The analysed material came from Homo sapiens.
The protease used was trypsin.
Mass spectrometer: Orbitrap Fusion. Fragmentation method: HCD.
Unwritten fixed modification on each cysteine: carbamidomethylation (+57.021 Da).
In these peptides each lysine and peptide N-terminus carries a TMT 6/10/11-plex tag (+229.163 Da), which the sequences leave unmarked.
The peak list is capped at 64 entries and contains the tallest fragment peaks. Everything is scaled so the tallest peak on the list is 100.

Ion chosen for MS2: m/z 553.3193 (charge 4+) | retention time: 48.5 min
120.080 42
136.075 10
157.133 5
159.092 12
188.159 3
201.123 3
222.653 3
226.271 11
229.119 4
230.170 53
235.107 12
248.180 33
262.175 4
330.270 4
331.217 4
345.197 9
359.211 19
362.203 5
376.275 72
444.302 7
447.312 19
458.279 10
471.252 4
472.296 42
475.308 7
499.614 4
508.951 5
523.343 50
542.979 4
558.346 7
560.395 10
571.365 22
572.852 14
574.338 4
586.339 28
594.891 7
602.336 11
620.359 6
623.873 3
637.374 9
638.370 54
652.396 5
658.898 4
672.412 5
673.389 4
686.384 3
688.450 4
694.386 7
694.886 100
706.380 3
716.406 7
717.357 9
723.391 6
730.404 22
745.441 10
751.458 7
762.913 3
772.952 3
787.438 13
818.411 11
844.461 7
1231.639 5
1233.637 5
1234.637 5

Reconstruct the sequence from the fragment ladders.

Precursor (4+) at m/z 553.3193: neutral mass 2209.248 Da.

We read the y series from the C-terminus, starting from water plus a proton (19.018):
y1 376.275: +357.257 = K(+229.16)
y2 523.343: +147.068 = F
y3 638.370: +115.027 = D
y4 751.458: +113.088 = L/I
From the final y ion to the full peptide (MH+): 1458.80 = a gap (residues unknown)

b ions read from the N-terminal end; the starting point is a proton (1.007):
b1 359.211: +358.204 = E with the terminal +229.16
b2 472.296: +113.085 = L/I
b3 571.365: +99.069 = V
b4 672.412: +101.047 = T
b5 787.438: +115.026 = D

Across the two ladders, b 787.438 to the complement of y 751.458: 672.37 = a gap (residues unknown)

Partial sequence: ELVTD[gap 672.37]LDFK. L = Leu or Ile.

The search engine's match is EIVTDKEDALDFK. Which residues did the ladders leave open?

The gap of 672.37 is K(tmt)EDA, calculated 672.365.
Whole peptide: calculated 2209.245 Da, measured 2209.248.

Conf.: 99%
Fragment annotation:
120.080 imm. F
201.123 internal VT
229.119 internal LD
230.170 whole tag
262.175 y2^2
331.217 a1
359.211 b1
376.275 y1
444.302 a2
472.296 b2
523.343 y2
571.365 b3
572.852 b6^2
574.338 internal TDK
602.336 internal DKE
620.359 y3-H2O
637.374 b7^2
638.370 y3
672.412 b4
694.886 b8^2
717.357 internal DKED
730.404 b9^2
751.458 y4
787.438 b5
844.461 b11^2